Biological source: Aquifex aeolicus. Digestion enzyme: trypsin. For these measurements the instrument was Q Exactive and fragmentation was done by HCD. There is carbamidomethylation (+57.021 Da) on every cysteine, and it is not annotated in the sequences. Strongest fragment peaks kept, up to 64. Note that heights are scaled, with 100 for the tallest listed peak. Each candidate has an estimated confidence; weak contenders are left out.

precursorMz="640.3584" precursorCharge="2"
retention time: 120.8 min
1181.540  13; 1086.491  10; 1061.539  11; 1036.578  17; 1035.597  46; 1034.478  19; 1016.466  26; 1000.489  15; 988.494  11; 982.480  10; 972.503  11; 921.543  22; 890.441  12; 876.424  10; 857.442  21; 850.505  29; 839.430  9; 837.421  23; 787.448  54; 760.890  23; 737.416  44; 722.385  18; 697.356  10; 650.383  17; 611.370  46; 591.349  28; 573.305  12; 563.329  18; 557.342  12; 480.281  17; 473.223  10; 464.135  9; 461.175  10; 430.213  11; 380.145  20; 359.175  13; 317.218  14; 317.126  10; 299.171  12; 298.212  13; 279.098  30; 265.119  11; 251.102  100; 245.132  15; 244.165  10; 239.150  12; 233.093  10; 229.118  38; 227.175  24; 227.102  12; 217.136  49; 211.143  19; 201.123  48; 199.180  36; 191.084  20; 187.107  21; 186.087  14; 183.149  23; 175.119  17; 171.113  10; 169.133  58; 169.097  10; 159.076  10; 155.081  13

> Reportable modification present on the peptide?
Nope.

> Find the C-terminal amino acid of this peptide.
The residue is lysine (K).

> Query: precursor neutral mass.
Mass (neutral) 1278.702 Da, computed as (m/z − 1.00728) × 2.

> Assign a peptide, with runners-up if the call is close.
LMNAISGIYGIK (0.99)

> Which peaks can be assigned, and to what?
217.136 a2+, 1035.597 y10+, 737.416 y7+, 850.505 y8+, 921.543 y9+, 480.281 y4+, 650.383 y6+, 245.132 b2+, 317.218 y3+, 359.175 b3+, 299.171 int(NAI), 430.213 b4+, 317.126 int(MNA)